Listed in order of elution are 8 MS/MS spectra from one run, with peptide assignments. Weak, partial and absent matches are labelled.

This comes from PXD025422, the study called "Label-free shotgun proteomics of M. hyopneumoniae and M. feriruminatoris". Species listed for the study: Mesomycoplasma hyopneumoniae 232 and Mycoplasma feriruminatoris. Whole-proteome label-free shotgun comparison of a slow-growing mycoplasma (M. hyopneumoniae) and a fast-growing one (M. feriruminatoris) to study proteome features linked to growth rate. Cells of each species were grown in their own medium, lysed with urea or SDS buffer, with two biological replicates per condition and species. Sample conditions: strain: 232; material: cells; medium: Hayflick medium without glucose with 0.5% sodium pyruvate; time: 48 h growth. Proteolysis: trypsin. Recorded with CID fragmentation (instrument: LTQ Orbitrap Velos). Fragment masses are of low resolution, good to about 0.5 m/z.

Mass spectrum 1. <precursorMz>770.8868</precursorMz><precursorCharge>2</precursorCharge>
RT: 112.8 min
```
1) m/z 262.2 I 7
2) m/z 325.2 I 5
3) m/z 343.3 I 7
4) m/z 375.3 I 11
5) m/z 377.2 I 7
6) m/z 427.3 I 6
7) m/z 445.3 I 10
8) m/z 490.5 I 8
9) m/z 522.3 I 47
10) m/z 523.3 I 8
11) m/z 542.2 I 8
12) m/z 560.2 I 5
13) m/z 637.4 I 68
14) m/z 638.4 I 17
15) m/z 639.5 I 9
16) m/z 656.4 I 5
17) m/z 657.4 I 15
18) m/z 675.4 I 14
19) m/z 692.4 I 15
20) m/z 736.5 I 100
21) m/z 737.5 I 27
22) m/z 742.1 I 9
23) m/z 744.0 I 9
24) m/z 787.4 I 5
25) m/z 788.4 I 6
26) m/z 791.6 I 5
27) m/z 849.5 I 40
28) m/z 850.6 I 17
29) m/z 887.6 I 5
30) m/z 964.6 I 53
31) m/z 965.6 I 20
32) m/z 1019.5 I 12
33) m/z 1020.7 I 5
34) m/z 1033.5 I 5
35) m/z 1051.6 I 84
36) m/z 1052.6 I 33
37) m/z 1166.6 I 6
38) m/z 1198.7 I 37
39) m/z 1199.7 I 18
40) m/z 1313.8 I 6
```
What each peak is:
y2 262.2
b3-18 325.2
b3 343.3
y3 375.3
b4 490.5
y4 522.3
y4 isotope 523.3
b5-17 560.2
y5 637.4
y5 isotope 638.4
y11^2+ 657.4
b6-17 675.4
b6 692.4
y6 736.5
y6 isotope 737.5
b7-18 787.4
b7-17 788.4
y7 849.5
y7 isotope 850.6
y8 964.6
y8 isotope 965.6
b9 1019.5
b9 isotope 1020.7
y9-18 1033.5
y9 1051.6
y9 isotope 1052.6
b10 1166.6
y10 1198.7
y10 isotope 1199.7
y11 1313.8
Peptide matches:
* LNN(+0.98)FSDIVDFLSR, 90%
* LN(+0.98)NFSDIVDFLSR, 5%
Positional isomers that this scan does not fully resolve.
Bonds covered: 10 of 12
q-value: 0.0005
Organism: Mesomycoplasma hyopneumoniae
Measured neutral mass: 1539.759 Da

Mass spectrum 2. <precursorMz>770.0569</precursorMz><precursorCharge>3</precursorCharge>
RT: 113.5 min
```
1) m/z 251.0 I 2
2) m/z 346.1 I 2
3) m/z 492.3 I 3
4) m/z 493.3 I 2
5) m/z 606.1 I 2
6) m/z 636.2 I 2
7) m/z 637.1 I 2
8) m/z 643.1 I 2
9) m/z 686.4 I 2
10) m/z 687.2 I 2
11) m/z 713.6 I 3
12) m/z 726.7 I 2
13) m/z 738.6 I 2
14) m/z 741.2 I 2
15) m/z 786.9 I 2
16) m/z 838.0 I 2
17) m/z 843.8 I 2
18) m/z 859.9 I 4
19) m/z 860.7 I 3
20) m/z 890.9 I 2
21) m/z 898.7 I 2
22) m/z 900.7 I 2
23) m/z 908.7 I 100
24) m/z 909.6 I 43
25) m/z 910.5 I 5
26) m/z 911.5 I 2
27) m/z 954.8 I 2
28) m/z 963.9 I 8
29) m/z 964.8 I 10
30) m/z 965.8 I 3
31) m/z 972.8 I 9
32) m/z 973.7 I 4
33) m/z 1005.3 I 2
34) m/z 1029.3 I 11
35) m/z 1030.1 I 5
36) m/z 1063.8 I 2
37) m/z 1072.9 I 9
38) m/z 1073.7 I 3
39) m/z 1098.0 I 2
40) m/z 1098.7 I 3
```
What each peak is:
b3-18 346.1
b4 492.3
y12^2+ 713.6
y13^2+ 786.9
b14-18^2+ 838.0
y15^2+ 908.7
y16-17^2+ 964.8
y16^2+ 972.8
y17^2+ 1029.3
y18^2+ or b18-18^2+ 1072.9
Peptide matches:
* YSLQPFFEDFSSPFLN(+0.98)LKK, 65%
Measured neutral mass: 2307.149 Da

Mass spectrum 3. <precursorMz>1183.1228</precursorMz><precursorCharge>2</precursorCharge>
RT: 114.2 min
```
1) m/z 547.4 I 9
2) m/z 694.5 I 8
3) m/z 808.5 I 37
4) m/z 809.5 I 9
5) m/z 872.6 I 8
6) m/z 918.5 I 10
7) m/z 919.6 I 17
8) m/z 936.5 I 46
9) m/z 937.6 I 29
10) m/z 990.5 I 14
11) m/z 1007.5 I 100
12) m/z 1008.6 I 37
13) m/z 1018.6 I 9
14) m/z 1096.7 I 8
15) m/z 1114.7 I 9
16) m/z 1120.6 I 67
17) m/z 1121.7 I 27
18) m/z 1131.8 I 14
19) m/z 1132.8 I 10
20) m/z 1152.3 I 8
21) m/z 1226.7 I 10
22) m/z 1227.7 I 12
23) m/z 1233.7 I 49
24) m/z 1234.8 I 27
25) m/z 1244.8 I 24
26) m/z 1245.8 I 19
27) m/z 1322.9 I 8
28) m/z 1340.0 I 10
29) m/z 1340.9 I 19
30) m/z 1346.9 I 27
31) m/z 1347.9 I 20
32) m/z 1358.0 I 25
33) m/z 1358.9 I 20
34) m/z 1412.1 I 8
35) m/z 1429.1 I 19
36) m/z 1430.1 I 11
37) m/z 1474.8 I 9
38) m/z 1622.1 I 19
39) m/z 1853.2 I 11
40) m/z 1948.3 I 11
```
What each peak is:
y4 547.4
y5 694.5
y6 808.5
y6 isotope 809.5
b8-18 872.6
y7-18 918.5
y7-17 919.6
y7 936.5
y7 isotope 937.6
y8-17 or a9 990.5
y8 1007.5
y8 isotope 1008.6
b9 1018.6
b10-17 1114.7
y9 1120.6
y9 isotope 1121.7
b10 1131.8
b10 isotope 1132.8
b11-18 1226.7
b11-17 1227.7
y10 1233.7
y10 isotope 1234.8
b11 1244.8
b11 isotope 1245.8
b12-18 1340.0
b12-17 1340.9
y11 1346.9
y11 isotope 1347.9
b12 1358.0
b12 isotope 1358.9
b13 1429.1
b13 isotope 1430.1
y12 1474.8
y13 1622.1
Peptide matches:
* ANLTLTEFQILLAQNFENER picked at isotope +1, 99%
Bonds covered: 10 of 19
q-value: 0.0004
Organism: Mesomycoplasma hyopneumoniae
Measured neutral mass: 2364.231 Da (M+1 peak)

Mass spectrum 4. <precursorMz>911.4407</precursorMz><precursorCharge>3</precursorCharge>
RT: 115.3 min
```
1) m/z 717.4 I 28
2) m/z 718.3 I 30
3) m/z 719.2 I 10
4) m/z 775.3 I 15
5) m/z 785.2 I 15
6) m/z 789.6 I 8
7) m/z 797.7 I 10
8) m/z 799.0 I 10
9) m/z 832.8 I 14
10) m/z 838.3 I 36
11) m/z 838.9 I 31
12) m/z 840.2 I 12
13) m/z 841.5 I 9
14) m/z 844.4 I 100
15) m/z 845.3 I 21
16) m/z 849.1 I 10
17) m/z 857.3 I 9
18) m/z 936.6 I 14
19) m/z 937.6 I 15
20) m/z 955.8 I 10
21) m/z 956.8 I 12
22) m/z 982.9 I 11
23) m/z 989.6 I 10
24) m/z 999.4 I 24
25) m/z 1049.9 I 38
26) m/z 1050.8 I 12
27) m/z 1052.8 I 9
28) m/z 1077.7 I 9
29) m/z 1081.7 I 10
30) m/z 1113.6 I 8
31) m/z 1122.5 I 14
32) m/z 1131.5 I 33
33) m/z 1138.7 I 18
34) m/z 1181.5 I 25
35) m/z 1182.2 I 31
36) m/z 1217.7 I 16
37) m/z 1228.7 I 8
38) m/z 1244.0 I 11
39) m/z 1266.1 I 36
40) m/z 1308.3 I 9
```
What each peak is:
b7-18 717.4
b7-17 or y12^2+ 718.3
y13^2+ or b14-18^2+ 775.3
y14^2+ 832.8
y22^3+ 844.4
b15^2+ 849.1
y8 937.6
y16^2+ 955.8
y17^2+ 999.4
y18^2+ 1049.9
y19^2+ 1131.5
y20^2+ 1182.2
y21^2+ 1217.7
b22^2+ 1244.0
y22^2+ 1266.1
Peptide matches:
* SNPATYTSVFDDIREVFAN(+0.98)TEQAR, 60%
* SNPATYTSVFDDIREVFANTEQ(+0.98)AR, 15%
* SNPATYTSVFDDIREVFANTEQAR picked at isotope +1, 15%
The 1 Da shift has two readings: isotope or deamidation.
Organism: Mesomycoplasma hyopneumoniae
Measured neutral mass: 2731.300 Da

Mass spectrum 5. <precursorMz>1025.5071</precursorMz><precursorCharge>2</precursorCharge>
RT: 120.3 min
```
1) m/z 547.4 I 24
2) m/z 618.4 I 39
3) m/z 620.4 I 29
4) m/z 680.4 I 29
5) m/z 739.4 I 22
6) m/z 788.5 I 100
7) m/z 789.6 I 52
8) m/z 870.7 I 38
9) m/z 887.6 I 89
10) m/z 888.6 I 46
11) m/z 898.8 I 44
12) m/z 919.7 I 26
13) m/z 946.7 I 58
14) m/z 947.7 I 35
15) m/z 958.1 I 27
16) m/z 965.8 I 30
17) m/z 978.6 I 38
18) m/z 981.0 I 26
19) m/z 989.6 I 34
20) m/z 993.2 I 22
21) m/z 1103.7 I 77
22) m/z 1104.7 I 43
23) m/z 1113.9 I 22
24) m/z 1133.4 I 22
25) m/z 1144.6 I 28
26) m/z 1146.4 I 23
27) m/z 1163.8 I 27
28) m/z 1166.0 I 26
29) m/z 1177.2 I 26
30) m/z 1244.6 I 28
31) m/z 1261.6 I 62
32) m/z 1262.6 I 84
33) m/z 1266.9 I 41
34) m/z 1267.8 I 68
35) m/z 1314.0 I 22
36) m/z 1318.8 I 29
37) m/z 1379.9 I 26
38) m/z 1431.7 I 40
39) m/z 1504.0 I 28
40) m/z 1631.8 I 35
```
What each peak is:
y5 547.4
y6 618.4
y8 788.5
y8 isotope 789.6
y9 887.6
y9 isotope 888.6
b7 946.7
b7 isotope 947.7
y11 1103.7
y11 isotope 1104.7
b9-18 1144.6
b10-17 1244.6
b10 1261.6
y12 1266.9
b11 1318.8
y13 1379.9
b12 1431.7
b14 1631.8
Peptide matches:
* DYLYDLYSEVGLAESAIK picked at isotope +1, 99%
Bonds covered: 9 of 17
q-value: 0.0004
Organism: Mesomycoplasma hyopneumoniae
Measured neutral mass: 2049.000 Da (M+1 peak)

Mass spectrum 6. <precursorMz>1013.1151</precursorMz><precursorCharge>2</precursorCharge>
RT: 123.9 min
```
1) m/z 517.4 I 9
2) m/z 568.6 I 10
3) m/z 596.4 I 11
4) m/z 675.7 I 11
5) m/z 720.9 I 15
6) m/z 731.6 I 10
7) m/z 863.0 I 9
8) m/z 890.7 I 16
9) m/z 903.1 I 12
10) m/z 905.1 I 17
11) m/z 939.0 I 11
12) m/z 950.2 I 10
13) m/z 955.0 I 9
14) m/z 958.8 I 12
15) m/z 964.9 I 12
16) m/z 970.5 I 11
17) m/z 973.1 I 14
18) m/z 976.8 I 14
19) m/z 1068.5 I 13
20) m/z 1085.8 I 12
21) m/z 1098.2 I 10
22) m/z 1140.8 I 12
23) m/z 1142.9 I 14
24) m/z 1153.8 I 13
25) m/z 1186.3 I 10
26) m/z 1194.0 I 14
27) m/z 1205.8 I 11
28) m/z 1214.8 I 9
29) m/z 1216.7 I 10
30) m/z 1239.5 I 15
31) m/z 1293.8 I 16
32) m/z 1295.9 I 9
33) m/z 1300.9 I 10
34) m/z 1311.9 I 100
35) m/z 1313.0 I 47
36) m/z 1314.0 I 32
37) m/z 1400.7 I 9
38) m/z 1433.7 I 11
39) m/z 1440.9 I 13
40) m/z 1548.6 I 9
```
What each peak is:
y5 517.4
b5-17 568.6
y7 731.6
y10 1085.8
y11 1214.8
b11 1293.8
y12 1311.9
y12 isotope 1313.0
Peptide matches:
* ILMNLKPEQILTLLGLSK picked at isotope +1, 90%
Bonds covered: 5 of 17
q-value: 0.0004
Organism: Mesomycoplasma hyopneumoniae
Measured neutral mass: 2024.216 Da (M+1 peak)

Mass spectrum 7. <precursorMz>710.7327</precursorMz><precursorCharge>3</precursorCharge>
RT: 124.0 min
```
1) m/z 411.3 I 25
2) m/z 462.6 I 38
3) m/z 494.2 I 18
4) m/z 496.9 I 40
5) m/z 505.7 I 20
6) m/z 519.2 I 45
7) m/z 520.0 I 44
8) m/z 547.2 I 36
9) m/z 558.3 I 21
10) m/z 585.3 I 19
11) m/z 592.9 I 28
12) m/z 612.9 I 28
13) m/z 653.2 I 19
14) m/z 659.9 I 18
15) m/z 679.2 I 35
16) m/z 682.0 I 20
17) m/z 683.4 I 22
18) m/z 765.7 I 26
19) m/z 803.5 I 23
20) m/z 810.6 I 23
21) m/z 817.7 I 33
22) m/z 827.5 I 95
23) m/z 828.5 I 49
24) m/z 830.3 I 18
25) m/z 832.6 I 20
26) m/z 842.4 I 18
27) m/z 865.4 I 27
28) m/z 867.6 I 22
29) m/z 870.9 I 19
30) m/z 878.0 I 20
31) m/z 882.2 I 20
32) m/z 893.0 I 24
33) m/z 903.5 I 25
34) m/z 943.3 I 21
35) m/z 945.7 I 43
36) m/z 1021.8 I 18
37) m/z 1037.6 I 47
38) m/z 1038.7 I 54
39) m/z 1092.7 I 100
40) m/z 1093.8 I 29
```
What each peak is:
b9^2+ 519.2
y9^2+ 547.2
b5 585.3
b10^2+ 592.9
y7 817.7
b7 827.5
b7 isotope 828.5
y8 945.7
b9 1037.6
y9 1092.7
y9 isotope 1093.8
Peptide matches:
* NPLFLQNPIFQIPLAEFK picked at isotope +1, 90%
Bonds covered: 5 of 17
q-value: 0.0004
Organism: Mesomycoplasma hyopneumoniae
Measured neutral mass: 2129.176 Da (M+1 peak)

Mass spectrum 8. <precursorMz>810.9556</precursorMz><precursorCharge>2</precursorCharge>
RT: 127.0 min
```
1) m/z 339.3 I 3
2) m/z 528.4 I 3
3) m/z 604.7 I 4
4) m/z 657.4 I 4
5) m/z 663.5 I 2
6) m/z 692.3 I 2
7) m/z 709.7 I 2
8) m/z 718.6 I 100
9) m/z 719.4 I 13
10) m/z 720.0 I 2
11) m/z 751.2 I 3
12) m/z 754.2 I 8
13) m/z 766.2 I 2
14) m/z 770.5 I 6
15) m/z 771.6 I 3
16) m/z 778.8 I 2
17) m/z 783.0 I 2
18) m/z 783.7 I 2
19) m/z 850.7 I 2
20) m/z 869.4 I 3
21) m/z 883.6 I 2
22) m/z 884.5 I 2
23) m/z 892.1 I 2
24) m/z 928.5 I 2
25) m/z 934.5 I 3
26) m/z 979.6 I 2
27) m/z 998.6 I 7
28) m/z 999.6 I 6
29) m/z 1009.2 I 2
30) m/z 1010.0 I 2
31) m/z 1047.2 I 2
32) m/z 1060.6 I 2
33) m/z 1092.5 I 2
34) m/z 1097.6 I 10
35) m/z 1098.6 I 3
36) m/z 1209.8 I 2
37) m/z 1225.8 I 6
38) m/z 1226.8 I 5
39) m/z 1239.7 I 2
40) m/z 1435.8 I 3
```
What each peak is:
y4 528.4
y5 657.4
y12^2+ 718.6
y13^2+ 754.2
y6 770.5
y6 isotope 771.6
y8 998.6
y8 isotope 999.6
y9 1097.6
y9 isotope 1098.6
y10 1225.8
y10 isotope 1226.8
y12 1435.8
Peptide matches:
* IAPIQVDILEFFSK picked at isotope +1, 99%
Bonds covered: 8 of 13
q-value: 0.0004
Organism: Mesomycoplasma hyopneumoniae
Measured neutral mass: 1619.897 Da (M+1 peak)